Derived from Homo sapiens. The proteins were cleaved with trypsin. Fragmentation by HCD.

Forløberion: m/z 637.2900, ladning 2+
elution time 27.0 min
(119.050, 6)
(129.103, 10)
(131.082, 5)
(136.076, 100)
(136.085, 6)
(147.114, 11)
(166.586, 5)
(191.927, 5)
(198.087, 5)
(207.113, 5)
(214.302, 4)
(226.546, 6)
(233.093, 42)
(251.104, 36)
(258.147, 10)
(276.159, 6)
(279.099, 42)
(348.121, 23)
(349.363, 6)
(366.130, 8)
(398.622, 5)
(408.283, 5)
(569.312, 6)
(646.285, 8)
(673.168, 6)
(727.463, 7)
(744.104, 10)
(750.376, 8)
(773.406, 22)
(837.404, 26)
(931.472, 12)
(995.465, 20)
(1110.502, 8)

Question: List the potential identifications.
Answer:
1) YDSASEM[+15.9949]VVEK, near certain

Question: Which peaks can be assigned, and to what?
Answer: imm. Y at 136.076, b2+ at 279.099, a2+ at 251.104, y7+ at 837.404, b3-H2O+ at 348.121, y7-CH4SO+ at 773.406, y9+ at 995.465, y9-CH4SO+ at 931.472, y1+ at 147.114, y2-H2O+ at 258.147, y1-H2O+ at 129.103, y6+ at 750.376, b3+ at 366.130, y10+ at 1110.502, y2+ at 276.159

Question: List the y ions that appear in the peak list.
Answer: y1, y2, y6, y7, y9 and y10.

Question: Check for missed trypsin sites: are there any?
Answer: No.

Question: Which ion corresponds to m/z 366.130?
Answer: It is b3+ at m/z 366.130: the first 3 residues (YDS), charge 1+.

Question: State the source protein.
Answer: Proto-oncogene Wnt-3 (WNT3, P56703), residues 238 to 248; it is shared, with other genes numbering 1.